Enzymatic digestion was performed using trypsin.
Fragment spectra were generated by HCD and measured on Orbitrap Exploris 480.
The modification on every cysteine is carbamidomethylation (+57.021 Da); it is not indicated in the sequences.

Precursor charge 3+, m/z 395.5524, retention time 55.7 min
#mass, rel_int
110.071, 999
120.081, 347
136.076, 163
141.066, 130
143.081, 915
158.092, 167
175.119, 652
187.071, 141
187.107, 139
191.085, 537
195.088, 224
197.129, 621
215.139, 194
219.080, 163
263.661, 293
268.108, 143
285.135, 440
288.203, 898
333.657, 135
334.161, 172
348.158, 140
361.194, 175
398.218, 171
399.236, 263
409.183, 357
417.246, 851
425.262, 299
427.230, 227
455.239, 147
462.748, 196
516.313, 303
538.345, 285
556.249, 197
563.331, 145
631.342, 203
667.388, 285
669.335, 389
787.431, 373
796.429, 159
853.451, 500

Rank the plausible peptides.
- LFHGVDVELR	almost certain

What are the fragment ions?
175.119	y1 +R
288.203	y2 +L
417.246	y3 +E
516.313	y4 +V
631.342	y5 +D
787.431	y7 +GV
462.748	y8²⁺ +H
398.218	b3 +LFH
455.239	b4 +G
669.335	b6 +VD
158.092	y1-NH3
399.236	y3-H2O
195.088	internal HG
285.135	internal FH
409.183	internal HGVD
110.071	immonium H
120.081	immonium F
Likely co-fragmented peptide: SMLGEELHLR (3+), giving b2 219.080, y3 425.262, y4 538.345, y5 667.388, y6 796.429, y7 853.451